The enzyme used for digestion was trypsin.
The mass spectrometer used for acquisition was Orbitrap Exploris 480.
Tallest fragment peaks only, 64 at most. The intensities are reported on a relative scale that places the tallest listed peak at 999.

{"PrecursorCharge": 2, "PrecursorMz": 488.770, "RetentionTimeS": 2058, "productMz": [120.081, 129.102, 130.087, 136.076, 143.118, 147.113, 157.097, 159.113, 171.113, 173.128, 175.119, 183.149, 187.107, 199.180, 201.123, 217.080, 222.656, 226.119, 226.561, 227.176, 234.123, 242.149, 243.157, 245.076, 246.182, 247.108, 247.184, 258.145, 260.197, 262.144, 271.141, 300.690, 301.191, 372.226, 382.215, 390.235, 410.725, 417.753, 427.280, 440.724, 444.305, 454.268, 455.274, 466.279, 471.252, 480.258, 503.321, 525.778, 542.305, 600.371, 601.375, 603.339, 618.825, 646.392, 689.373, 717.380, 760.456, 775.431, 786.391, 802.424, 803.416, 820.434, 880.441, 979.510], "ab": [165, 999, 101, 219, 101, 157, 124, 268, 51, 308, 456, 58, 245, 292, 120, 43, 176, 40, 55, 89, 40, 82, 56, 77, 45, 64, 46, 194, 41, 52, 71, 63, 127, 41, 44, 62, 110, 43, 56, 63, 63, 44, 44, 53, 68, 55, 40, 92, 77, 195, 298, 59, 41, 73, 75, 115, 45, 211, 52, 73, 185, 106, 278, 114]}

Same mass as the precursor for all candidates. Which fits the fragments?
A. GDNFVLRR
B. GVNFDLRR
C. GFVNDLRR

B; GVNFDLRR. Matching the b and y ions to the spectrum gives 3 for A, 7 for B and 3 for C.

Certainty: 85%
What each peak is: 175.119 -> y1+ +R, 444.305 -> y3+ +LR, 820.434 -> y6+ +NFD, 410.725 -> y6++, 157.097 -> b2+ +GV, 271.141 -> b3+ +N, 802.424 -> b7+, 427.280 -> y3-NH3+, 542.305 -> y4-NH3+, 689.373 -> y5-NH3+, 803.416 -> y6-NH3+, 129.102 -> a2+, 480.258 -> precursor-NH3++, 120.081 -> Imm-F
Likely interfering peptide: ILSVAVYNHYKR/3 at m/z 488.28, with 227.176 -> b2+, 466.279 -> y3+, 603.339 -> y4+, 717.380 -> y5+, 880.441 -> y6+, 979.510 -> y7+